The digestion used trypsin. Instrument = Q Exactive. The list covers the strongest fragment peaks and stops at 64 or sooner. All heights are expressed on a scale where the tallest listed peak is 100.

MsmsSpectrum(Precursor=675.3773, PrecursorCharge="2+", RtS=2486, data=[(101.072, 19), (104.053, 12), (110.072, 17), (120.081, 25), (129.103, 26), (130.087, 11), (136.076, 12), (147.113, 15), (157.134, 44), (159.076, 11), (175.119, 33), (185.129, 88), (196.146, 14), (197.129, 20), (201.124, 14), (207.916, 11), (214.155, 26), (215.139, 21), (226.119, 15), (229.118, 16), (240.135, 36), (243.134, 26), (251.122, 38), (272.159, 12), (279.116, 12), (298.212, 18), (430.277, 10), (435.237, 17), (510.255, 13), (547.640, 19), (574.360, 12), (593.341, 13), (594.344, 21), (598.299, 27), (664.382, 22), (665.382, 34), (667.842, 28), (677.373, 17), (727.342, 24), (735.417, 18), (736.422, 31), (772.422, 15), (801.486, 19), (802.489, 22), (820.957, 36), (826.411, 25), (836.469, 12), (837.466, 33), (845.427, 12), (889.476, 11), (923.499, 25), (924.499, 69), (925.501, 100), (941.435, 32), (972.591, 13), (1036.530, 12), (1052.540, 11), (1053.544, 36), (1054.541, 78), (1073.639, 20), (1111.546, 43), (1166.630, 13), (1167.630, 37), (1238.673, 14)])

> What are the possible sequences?
LALESTAAYLAAR
Estimated confidence: 99%
Alternatives: none

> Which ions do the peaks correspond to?
185.129,b2
157.134,a2
175.119,y1
923.499,y9
664.382,y6
298.212,b3
735.417,y7
593.341,y5
836.469,y8
136.076,Imm-Y
1052.540,y10
430.277,y4

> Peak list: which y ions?
y1, y4, y5, y6, y7, y8, y9 and y10.